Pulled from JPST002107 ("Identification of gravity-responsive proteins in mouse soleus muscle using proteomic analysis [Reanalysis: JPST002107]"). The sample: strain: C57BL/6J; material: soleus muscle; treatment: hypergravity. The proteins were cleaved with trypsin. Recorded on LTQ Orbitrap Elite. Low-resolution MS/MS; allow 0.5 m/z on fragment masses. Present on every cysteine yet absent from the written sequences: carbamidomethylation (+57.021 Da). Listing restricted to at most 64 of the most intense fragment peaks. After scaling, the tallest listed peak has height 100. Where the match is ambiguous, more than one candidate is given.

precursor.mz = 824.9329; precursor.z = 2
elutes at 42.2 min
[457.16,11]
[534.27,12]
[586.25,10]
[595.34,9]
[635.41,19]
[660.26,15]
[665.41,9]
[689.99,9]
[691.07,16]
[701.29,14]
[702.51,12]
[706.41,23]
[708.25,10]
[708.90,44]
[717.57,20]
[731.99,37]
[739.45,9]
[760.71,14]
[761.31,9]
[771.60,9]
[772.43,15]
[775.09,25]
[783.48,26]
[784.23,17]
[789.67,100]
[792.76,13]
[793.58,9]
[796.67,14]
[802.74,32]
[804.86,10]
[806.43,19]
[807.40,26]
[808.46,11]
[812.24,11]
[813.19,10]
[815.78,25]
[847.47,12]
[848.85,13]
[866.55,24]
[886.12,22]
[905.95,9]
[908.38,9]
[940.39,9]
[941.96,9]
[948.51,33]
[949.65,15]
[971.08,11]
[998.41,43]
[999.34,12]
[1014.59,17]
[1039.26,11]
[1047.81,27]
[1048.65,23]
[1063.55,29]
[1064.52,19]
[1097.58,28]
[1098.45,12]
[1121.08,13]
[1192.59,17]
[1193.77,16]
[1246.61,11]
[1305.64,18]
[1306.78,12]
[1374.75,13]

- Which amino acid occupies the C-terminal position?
  The residue is lysine (K).

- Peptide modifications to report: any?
  Modifications to report: none.

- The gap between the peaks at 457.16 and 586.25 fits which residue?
  Here the gap is 129.09, a match for glutamate (E) with its residue mass of 129.04.

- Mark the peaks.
  m/z 534.27: y4
m/z 635.41: y5 +T
m/z 706.41: y6 +A
m/z 948.51: y8 +EL
m/z 1063.55: y9 +D
m/z 1192.59: y10 +E
m/z 1305.64: y11 +L
m/z 717.57: y12++ +Q
m/z 457.16: b4
m/z 586.25: b5 +E
m/z 701.29: b6 +D
m/z 1014.59: b9 +ELA
m/z 1246.61: b11 +TM
m/z 1374.75: b12 +Q
m/z 1097.58: b10-H2O
m/z 949.65: y8 M+1
m/z 1064.52: y9 M+1
m/z 1098.45: b10-H2O M+1
m/z 1306.78: y11 M+1

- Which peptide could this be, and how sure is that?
  SKQLEDELATMQKK, 99%

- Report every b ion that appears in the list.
  b4, b5, b6, b9, b11 and b12.

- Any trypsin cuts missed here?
  Yes; the enzyme missed 2, after K2 and K13.

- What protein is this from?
  Tropomyosin alpha-3 chain (Tpm3, P21107), residues 37 to 50.

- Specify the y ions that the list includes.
  y4, y5, y6, y8, y9, y10, y11 and y12.